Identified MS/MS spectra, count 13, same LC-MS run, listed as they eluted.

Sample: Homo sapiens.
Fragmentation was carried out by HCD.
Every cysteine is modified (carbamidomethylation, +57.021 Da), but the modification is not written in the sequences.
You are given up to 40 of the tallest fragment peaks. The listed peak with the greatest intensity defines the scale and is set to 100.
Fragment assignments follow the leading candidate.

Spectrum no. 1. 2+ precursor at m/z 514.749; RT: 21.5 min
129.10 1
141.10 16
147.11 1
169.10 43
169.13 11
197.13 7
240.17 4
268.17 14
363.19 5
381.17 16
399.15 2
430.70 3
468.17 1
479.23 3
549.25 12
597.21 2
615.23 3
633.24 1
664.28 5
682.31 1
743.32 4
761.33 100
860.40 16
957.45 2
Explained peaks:
147.11,y1
363.19,y3
549.25,y5
664.28,y6
761.33,y7
381.17,y7^2
860.40,y8
430.70,y8^2
957.45,y9
479.23,y9^2
169.10,b2
268.17,b3
129.10,y1-H2O
743.32,y7-H2O
141.10,a2
240.17,a3
169.13,int. PV-CO
197.13,int. PV
399.15,int. PDGE
615.23,int. PDGESE
Proposed peptide: APVPDGESEK
Certainty: 0.99
Competing matches: none found
Modified residues: none
Residues whose order the peaks leave open: G6-E7, S8-E9

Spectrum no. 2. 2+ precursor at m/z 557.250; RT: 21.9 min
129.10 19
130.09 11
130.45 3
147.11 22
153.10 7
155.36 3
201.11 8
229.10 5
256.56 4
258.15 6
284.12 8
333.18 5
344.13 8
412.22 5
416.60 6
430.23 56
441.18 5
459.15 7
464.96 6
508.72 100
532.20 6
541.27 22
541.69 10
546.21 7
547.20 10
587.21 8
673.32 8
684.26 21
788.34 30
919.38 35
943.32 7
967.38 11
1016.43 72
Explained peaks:
147.11,y1
333.18,y3
430.23,y4
673.32,y6
788.34,y7
919.38,y8
1016.43,y9
508.72,y9^2
441.18,b4
684.26,b6
967.38,b9
129.10,y1-H2O
130.09,y1-NH3
258.15,y2-H2O
412.22,y4-H2O
541.27,y5-NH3
201.11,int. PM-CO
229.10,int. PM
284.12,int. PGE
344.13,int. PMD
459.15,int. PMDD
587.21,int. PMDDQ
Proposed peptide: PPMDDQPGEK
Certainty: 0.99
Competing matches: none found
Modified residues: none
Residues whose order the peaks leave open: D5-Q6, G8-E9

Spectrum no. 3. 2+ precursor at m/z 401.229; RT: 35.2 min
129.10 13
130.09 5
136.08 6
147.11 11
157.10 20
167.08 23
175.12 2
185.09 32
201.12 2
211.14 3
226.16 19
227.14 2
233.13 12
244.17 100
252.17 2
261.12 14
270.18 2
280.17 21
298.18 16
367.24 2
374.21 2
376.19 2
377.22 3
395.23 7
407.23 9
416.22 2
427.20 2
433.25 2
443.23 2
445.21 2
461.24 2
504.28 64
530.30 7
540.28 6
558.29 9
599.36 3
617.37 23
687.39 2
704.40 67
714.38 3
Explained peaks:
147.11,y1
244.17,y2
407.23,y3
504.28,y4
617.37,y5
704.40,y6
185.09,b2
298.18,b3
395.23,b4
558.29,b5
129.10,y1-H2O
130.09,y1-NH3
226.16,y2-H2O
227.14,y2-NH3
167.08,b2-H2O
280.17,b3-H2O
377.22,b4-H2O
540.28,b5-H2O
157.10,a2
270.18,a3
367.24,a4
530.30,a5
201.12,int. SL
211.14,int. LP
233.13,int. PY-CO
261.12,int. PY
374.21,int. LPY
461.24,int. SLPY
136.08,immonium Y
Proposed peptide: PSLPYPK
Certainty: 0.99
Competing matches: none found
Modified residues: none
Residues whose order the peaks leave open: none

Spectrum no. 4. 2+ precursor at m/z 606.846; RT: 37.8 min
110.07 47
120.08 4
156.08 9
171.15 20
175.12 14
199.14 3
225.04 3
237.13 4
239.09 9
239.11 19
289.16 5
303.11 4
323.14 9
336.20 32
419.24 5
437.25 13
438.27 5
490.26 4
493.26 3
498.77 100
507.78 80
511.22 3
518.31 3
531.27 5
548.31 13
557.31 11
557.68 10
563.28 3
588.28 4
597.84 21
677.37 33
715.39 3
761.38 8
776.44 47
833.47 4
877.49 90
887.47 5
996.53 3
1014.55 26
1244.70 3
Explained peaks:
175.12,y1
289.16,y2
677.37,y5
776.44,y6
877.49,y7
1014.55,y8
507.78,y8^2
557.31,y9^2
199.14,b2
336.20,b3
437.25,b4
996.53,y8-H2O
498.77,y8-H2O^2
548.31,y9-H2O^2
419.24,b4-H2O
518.31,b5-H2O
171.15,a2
597.84,precursor-H2O^2
237.13,int. VH
239.11,int. HT
110.07,immonium H
120.08,immonium F
Proposed peptide: VVHTVQFLNR
Certainty: 0.99
Competing matches: none found
Modified residues: none
Residues whose order the peaks leave open: Q6-L8

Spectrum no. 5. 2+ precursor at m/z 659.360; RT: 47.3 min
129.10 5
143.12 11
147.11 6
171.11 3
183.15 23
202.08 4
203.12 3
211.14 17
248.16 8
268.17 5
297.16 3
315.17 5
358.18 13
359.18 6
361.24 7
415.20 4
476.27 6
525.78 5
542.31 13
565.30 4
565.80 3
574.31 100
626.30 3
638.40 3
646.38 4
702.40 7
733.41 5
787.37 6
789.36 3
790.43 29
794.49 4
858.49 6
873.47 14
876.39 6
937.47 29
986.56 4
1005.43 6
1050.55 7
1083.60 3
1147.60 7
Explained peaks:
147.11,y1
248.16,y2
361.24,y3
476.27,y4
646.38,y6
733.41,y7
790.43,y8
937.47,y9
1050.55,y10
525.78,y10^2
1147.60,y11
574.31,y11^2
171.11,b2
268.17,b3
129.10,y1-H2O
873.47,y9-CH4SO
986.56,y10-CH4SO
1083.60,y11-CH4SO
542.31,y11-CH4SO^2
565.30,y11-H2O^2
565.80,y11-NH3^2
143.12,a2
183.15,int. LP-CO
202.08,int. GSG
211.14,int. LP
315.17,int. GSGI
358.18,int. PLM(ox)
415.20,int. PLM(ox)G
Proposed peptide: GLPLM(ox)GSGIDLTK
Certainty: 0.99
Competing matches: none found
Modified residues: oxidation on M5
Residues whose order the peaks leave open: G1-L2, G8-I9

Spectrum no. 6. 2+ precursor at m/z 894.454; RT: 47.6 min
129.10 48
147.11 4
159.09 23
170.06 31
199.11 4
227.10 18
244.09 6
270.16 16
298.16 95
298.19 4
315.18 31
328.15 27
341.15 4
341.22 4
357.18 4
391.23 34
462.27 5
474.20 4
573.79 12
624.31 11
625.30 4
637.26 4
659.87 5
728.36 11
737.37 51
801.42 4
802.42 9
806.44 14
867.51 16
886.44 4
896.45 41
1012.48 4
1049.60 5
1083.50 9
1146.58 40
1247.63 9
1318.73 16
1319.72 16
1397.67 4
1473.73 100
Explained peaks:
147.11,y1
391.23,y3
462.27,y4
806.44,y8
1146.58,y11
573.79,y11^2
1247.63,y12
624.31,y12^2
1473.73,y14
737.37,y14^2
801.42,y15^2
315.18,b2
1397.67,b13
129.10,y1-H2O
728.36,y14-H2O^2
298.16,b2-NH3
625.30,b5-NH3
199.11,int. TP
227.10,int. PE
244.09,int. QD
328.15,int. PET
341.15,int. PQD
159.09,immonium W
Proposed peptide: WKPETPQDSSGLAPFK
Certainty: 0.99
Competing matches: none found
Modified residues: none
Residues whose order the peaks leave open: P3-E4, P6-D8, S9-L12, P14-F15

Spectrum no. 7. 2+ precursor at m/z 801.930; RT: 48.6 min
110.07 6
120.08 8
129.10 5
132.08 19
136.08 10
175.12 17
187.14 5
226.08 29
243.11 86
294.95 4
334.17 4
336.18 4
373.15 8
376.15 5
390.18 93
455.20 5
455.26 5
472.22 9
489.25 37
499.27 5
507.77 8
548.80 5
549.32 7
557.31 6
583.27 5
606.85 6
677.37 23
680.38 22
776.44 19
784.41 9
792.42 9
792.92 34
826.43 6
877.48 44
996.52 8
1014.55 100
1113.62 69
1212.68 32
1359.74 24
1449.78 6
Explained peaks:
175.12,y1
549.32,y4
677.37,y5
776.44,y6
877.48,y7
1014.55,y8
507.77,y8^2
1113.62,y9
557.31,y9^2
1212.68,y10
606.85,y10^2
1359.74,y11
680.38,y11^2
243.11,b2
390.18,b3
489.25,b4
826.43,b7
996.52,y8-H2O
499.27,y8-NH3^2
548.80,y9-NH3^2
226.08,b2-NH3
373.15,b3-NH3
472.22,b4-NH3
792.42,precursor-H2O^2
792.92,precursor-NH3^2
110.07,immonium H
120.08,immonium F
Proposed peptide: NQFVVHTVQFLNR via the M+1 peak
Certainty: 0.90
Competing matches: none found
Modified residues: none
Residues whose order the peaks leave open: N1-Q2, F10-N12

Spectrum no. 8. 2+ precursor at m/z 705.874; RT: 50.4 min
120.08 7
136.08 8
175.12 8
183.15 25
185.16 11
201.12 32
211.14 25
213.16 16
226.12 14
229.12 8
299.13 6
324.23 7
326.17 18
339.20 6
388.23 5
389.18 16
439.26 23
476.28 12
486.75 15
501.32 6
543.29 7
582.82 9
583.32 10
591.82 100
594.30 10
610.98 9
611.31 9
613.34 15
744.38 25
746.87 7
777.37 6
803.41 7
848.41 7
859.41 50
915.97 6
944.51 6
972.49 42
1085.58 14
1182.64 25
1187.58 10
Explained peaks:
175.12,y1
476.28,y4
613.34,y5
744.38,y6
859.41,y7
972.49,y8
486.75,y8^2
1085.58,y9
543.29,y9^2
1182.64,y10
591.82,y10^2
229.12,b2
326.17,b3
439.26,b4
582.82,y10-H2O^2
201.12,a2
183.15,int. LP-CO
211.14,int. LP
324.23,int. LPL
583.32,y10-H2O^2 iso1
Proposed peptide: DLPLLDMHTVTR
Certainty: 0.99
Competing matches: none found
Modified residues: none
Residues whose order the peaks leave open: D1-L2, T9-T11

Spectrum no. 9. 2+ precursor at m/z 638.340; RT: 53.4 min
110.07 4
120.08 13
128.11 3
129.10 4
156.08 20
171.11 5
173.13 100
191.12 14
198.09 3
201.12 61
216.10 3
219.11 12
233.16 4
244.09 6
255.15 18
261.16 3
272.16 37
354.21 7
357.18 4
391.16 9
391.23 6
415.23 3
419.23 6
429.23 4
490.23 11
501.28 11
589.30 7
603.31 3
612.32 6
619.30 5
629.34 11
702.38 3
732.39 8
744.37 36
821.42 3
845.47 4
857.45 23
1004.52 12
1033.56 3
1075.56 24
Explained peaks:
156.08,y1
255.15,y2
354.21,y3
501.28,y4
629.34,y5
744.37,y6
857.45,y7
429.23,y7^2
1004.52,y8
1075.56,y9
201.12,b2
272.16,b3
419.23,b4
612.32,y5-NH3
173.13,a2
391.23,a4
171.11,int. VA
191.12,int. AF-CO
216.10,int. N(deam)Q-CO
219.11,int. AF
233.16,int. FL-CO
244.09,int. N(deam)Q
261.16,int. FL
357.18,int. LN(deam)Q
391.16,int. N(deam)QF
490.23,int. N(deam)QFV
110.07,immonium H
120.08,immonium F
Proposed peptide: TVAFLN(deam)QFVVH
Certainty: 0.98
Competing matches: none found
Modified residues: deamidation on N6
Residues whose order the peaks leave open: T1-V2

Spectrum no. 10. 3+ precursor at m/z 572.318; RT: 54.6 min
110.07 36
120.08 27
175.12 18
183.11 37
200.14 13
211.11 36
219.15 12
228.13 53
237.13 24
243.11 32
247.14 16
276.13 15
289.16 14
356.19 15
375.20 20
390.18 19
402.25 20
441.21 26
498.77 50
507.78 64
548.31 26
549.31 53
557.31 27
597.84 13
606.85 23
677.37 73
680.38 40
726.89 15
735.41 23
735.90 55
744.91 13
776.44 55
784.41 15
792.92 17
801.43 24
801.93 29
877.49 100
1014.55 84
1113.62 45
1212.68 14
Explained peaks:
175.12,y1
289.16,y2
402.25,y3
549.31,y4
677.37,y5
776.44,y6
877.49,y7
1014.55,y8
507.78,y8^2
1113.62,y9
557.31,y9^2
1212.68,y10
606.85,y10^2
680.38,y11^2
801.43,y13^2
228.13,b2
356.19,b3
498.77,y8-H2O^2
548.31,y9-H2O^2
597.84,y10-H2O^2
735.41,y12-H2O^2
735.90,y12-NH3^2
792.92,y13-NH3^2
211.11,b2-NH3
200.14,a2
219.15,int. FV-CO
237.13,int. VH
243.11,int. NQ
247.14,int. FV
276.13,int. QF
375.20,int. QFV
390.18,int. NQF
110.07,immonium H
120.08,immonium F
801.93,y13^2 iso1
Proposed peptide: LNQFVVHTVQFLNR
Certainty: 0.99
Competing matches: none found
Modified residues: none
Residues whose order the peaks leave open: none

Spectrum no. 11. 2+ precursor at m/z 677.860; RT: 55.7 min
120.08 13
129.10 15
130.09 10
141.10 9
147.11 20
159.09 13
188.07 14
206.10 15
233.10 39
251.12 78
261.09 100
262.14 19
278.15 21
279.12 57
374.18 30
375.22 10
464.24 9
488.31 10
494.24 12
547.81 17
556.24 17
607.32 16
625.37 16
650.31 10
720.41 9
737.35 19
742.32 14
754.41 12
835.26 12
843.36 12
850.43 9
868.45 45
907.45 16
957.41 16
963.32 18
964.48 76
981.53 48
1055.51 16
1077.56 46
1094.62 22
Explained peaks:
147.11,y1
262.14,y2
375.22,y3
488.31,y4
625.37,y5
754.41,y6
868.45,y7
981.53,y8
1094.62,y9
547.81,y9^2
261.09,b2
374.18,b3
129.10,y1-H2O
130.09,y1-NH3
233.10,a2
494.24,int. LNEH
Proposed peptide: MEILNEHLLDK
Certainty: 0.90
Competing matches: none found
Modified residues: none
Residues whose order the peaks leave open: M1-E2

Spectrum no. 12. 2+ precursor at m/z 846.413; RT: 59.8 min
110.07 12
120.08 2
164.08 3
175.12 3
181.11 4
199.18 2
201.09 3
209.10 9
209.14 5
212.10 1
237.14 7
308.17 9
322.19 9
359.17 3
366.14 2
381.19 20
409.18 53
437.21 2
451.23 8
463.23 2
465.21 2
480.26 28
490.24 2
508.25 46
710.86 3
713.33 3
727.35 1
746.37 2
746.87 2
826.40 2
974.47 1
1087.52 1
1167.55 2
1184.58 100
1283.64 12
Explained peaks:
175.12,y1
322.19,y2
451.23,y3
713.33,y5
1087.52,y8
1184.58,y9
1283.64,y10
710.86,y11^2
746.37,y12^2
201.09,b2
409.18,b4
508.25,b5
1167.55,y9-NH3
490.24,b5-H2O
381.19,a4
480.26,a5
181.11,int. AH-CO
209.10,int. AH
209.14,int. HV-CO
212.10,int. PN
237.14,int. HV
308.17,int. AHV
359.17,int. PNF
437.21,int. EAHV
110.07,immonium H
120.08,immonium F
746.87,y12^2 iso1
Proposed peptide: AEAHVPNFIFDEFR
Certainty: 0.99
Competing matches: none found
Modified residues: none
Residues whose order the peaks leave open: A1-E2, N7-I9, F10-D11

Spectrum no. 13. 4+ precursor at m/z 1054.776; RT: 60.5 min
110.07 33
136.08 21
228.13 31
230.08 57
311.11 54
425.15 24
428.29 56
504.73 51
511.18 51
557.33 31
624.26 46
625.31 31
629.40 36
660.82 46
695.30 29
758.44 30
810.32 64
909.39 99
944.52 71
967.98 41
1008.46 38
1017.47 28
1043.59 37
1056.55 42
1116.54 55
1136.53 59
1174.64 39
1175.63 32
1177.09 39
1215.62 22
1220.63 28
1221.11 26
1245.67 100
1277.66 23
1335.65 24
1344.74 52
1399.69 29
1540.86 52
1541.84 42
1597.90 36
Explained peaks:
428.29,y4
557.33,y5
1017.47,y9
1116.54,y10
1215.62,y11
1177.09,y21^2
511.18,b4
624.26,b5
695.30,b6
810.32,b7
909.39,b8
1008.46,b9
504.73,b9^2
1136.53,b10
625.31,b11^2
660.82,b12^2
1335.65,y12-NH3
228.13,int. VQ
110.07,immonium H
Proposed peptide: (ac)-SEHDLADVVQIAVEDLSPDHPVVLENHVVTDEDEPALK
Certainty: 0.90
Competing matches: none found
Modified residues: acetylation on the N-terminus
Residues whose order the peaks leave open: S1-D4, V13-S17, P18-H27, T30-D33, P35-K38